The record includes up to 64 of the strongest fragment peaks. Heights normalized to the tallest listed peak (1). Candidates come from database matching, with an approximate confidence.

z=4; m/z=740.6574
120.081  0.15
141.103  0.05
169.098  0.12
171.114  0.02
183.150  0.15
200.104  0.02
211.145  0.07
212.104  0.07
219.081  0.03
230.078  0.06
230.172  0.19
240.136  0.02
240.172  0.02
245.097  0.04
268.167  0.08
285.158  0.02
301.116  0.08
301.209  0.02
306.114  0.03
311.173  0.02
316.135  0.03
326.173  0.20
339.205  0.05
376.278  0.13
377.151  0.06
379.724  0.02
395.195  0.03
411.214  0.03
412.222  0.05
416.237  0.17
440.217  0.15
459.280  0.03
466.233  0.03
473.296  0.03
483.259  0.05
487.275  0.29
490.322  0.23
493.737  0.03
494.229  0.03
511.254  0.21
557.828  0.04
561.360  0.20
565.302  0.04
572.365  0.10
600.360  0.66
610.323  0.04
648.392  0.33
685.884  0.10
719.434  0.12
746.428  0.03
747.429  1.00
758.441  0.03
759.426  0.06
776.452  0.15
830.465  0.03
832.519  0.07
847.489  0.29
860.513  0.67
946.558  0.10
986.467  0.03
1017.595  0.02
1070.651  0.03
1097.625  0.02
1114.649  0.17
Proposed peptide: (+229.16)-ADAIFIPIDNAVASAM(+15.99)PAVAQSANK(+229.16) (confidence 99%)
Chemical formula: C125[13C]8H217N31[15N]2O40S
Precursor error: +3.9 ppm
Bond coverage: 16 of 24
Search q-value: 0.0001
Protein: ABC transporter substrate-binding protein (Dhaf_4553, B8FWQ6)
Position in protein: 219-243
Peaks accounted for: 120.08 F immonium, 141.10 int(PA-CO), 169.10 int(PA), 171.11 int(AV), 183.15 int(IP-CO), 200.10 int(AQ), 211.15 int(IP), 219.08 int(AM(+15.99)), 230.08 int(DN), 230.17 whole tag, 245.10 int(M(+15.99)P), 268.17 int(PAV), 285.16 int(NAV), 301.12 int(DNA), 301.21 b(1), 306.11 int(SAM(+15.99)), 316.14 int(AM(+15.99)P), 326.17 int(PID), 339.21 int(PAVA), 376.28 y(1), 377.15 int(ASAM(+15.99)), 379.72 y(5)-H2O 2+, 416.24 b(2), 440.22 int(PIDN), 459.28 a(3), 473.30 y(2)-NH3, 487.28 b(3), 490.32 y(2), 511.25 int(PIDNA), 557.83 y(9) 2+, 561.36 y(3), 572.37 a(4), 600.36 b(4), 610.32 int(PIDNAV), 648.39 y(4), 719.43 a(5), 747.43 b(5), 758.44 y(5)-H2O, 759.43 y(5)-NH3, 776.45 y(5), 830.47 y(6)-NH3, 832.52 a(6), 847.49 y(6), 860.51 b(6), 946.56 y(7), 1017.60 y(8), 1070.65 b(8), 1097.63 y(9)-NH3, 1114.65 y(9)

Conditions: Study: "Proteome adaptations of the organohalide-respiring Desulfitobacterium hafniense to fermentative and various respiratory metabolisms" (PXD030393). Species sampled: Desulfitobacterium hafniense DCB-2. Conditions of this sample: strain: DCB-2; material: cells; extract: OFF-Gel peptide fraction; fraction: 01. Enzyme: trypsin. Note that the data were acquired on Orbitrap Fusion Lumos with HCD fragmentation.